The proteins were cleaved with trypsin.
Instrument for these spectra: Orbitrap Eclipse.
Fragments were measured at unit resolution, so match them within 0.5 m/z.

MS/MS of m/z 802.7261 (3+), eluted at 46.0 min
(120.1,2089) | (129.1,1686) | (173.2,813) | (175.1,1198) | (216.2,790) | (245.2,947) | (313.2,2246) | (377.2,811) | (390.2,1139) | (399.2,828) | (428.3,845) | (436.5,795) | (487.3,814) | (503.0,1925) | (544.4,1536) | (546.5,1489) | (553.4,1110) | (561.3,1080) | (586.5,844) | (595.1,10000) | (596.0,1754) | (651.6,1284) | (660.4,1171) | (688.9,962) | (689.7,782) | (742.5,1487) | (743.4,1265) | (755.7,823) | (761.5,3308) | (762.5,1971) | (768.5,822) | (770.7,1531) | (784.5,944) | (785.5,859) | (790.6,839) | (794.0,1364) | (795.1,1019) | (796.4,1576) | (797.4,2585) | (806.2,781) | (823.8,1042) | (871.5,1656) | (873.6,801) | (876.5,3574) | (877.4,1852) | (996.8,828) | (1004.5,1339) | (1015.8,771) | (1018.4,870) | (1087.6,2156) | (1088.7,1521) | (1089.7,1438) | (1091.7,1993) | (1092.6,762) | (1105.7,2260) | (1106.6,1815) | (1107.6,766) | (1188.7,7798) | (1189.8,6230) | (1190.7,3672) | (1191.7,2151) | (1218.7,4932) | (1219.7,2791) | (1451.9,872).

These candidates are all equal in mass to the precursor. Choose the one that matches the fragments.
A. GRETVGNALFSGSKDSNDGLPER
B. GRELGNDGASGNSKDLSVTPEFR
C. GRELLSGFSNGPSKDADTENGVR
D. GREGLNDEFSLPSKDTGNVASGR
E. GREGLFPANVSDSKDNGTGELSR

Answer: D
The b and y ion matches total 4 for A, 5 for B, 5 for C, 24 for D and 4 for E.

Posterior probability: 99%
What each peak is:
Imm-F: 120.1
y1: 175.1
y4: 390.2
b8++: 436.5
y10++: 503.0
y11++: 546.5
b10++: 553.4
y12++: 595.1
y13++: 651.6
y7: 660.4
y20+++: 688.9
b7: 742.5
y8: 761.5
y8 isotope: 762.5
y15++: 768.5
b15++: 823.8
b8: 871.5
y9: 876.5
y9 isotope: 877.4
y10: 1004.5
b9: 1018.4
y11: 1091.7
y11 isotope: 1092.6
b10: 1105.7
b10 isotope: 1106.6
y12: 1188.7
y12 isotope: 1189.8
b11: 1218.7
b11 isotope: 1219.7